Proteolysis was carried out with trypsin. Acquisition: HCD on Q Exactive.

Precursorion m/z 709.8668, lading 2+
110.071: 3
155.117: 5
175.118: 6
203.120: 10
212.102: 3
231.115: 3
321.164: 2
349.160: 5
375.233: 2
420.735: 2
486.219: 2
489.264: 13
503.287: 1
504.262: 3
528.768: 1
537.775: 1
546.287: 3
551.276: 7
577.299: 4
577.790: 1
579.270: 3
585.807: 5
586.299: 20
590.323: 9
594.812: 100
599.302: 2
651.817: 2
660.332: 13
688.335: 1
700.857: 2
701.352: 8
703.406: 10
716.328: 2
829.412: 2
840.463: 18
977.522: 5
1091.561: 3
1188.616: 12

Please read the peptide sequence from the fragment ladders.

The 2+ precursor ion, m/z 709.8668, has neutral mass 1417.719 Da.

y fragments, read from the C-terminus, starting with one water and one proton (19.018):
y1 175.118: +156.100 = R
y3 375.233: +200.115 = a gap that could be L/I + S, or T + V
y4 503.287: +128.054 = Q
y5 590.323: +87.036 = S
y6 703.406: +113.083 = L/I
y7 840.463: +137.057 = H
y8 977.522: +137.059 = H
y9 1091.561: +114.039 = N
y10 1188.616: +97.055 = P
Final y -> MH+: 230.11 = a gap that could be M + V

Start at 1.007 (a proton) and follow the b series from the N-terminus:
b2 231.115: +230.108 = a gap that could be E + T, or M + V
b 579.270: +348.155 = an unresolved gap
b 716.328: +137.058 = H
b 829.412: +113.084 = L/I

These singly charged ions give only part of the sequence: [gap 230.108]PNHHLSQ[gap 200.115]R. L is written for L/I.

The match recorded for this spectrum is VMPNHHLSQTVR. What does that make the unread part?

VM weighs 230.109, for the gap of 230.108.
TV weighs 200.116, for the gap of 200.115.
The whole peptide comes to 1417.725 Da, against 1417.719 measured.

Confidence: 0.99
Peak labels:
y1 +R 175.118
y3 +TV 375.233
y4 +Q 503.287
y5 +S 590.323
y6 +L 703.406
y7 +H 840.463
y7^2 420.735
y8 +H 977.522
y8^2 489.264
y9 +N 1091.561
y9^2 546.287
y10 +P 1188.616
y10^2 594.812
y11^2 +M 660.332
b2 +VM 231.115
b5 +PNH 579.270
b6 +H 716.328
b7 +L 829.412
y9-NH3^2 537.775
y10-H2O^2 585.807
y10-NH3^2 586.299
y11-NH3^2 651.817
a2 203.120
a5 551.276
a6 688.335
precursor-H2O^2 700.857
precursor-NH3^2 701.352
internal PN 212.102
internal PNH 349.160
internal PNHH 486.219
internal PNHHL 599.302
imm H 110.071